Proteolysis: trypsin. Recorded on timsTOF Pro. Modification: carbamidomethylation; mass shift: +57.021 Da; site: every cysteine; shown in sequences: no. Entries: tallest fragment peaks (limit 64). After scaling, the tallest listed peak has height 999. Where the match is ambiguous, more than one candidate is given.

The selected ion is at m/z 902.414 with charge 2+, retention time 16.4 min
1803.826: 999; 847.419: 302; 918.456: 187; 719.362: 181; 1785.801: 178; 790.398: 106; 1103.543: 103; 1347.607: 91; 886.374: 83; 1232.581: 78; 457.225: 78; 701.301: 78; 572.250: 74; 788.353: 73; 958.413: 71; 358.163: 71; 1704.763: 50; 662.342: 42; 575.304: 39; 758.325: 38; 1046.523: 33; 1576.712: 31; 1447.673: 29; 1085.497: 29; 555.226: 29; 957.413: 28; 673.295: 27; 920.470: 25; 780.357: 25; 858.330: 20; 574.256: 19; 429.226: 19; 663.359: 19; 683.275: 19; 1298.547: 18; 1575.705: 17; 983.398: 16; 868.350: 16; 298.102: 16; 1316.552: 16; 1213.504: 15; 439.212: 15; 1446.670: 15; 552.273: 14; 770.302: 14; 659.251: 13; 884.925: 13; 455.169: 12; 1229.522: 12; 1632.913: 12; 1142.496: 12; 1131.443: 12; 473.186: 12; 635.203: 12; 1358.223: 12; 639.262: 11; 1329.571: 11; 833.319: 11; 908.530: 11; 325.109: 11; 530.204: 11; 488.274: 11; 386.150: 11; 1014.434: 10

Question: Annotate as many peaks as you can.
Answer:
488.274,y4
575.304,y5
662.342,y6
719.362,y7
790.398,y8
847.419,y9
918.456,y10
1046.523,y11
1103.543,y12
552.273,y12 2+
1232.581,y13
1347.607,y14
1446.670,y15
1575.705,y16
788.353,y16 2+
1704.763,y17
358.163,b3
457.225,b4
572.250,b5
701.301,b6
758.325,b7
886.374,b8
957.413,b9
1014.434,b10
1142.496,b12
1229.522,b13
1316.552,b14
1329.571,y14-H2O
439.212,b4-H2O
683.275,b6-H2O
868.350,b8-H2O
1298.547,b14-H2O
1803.826,precursor
473.186,int EEVD
1576.712,y16 13C

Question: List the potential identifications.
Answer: VEEVDEGQAGAGSSLAER, probability 0.99

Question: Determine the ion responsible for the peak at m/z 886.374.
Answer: What appears at m/z 886.374 is b8, namely the first 8 residues (VEEVDEGQ), charge 1+.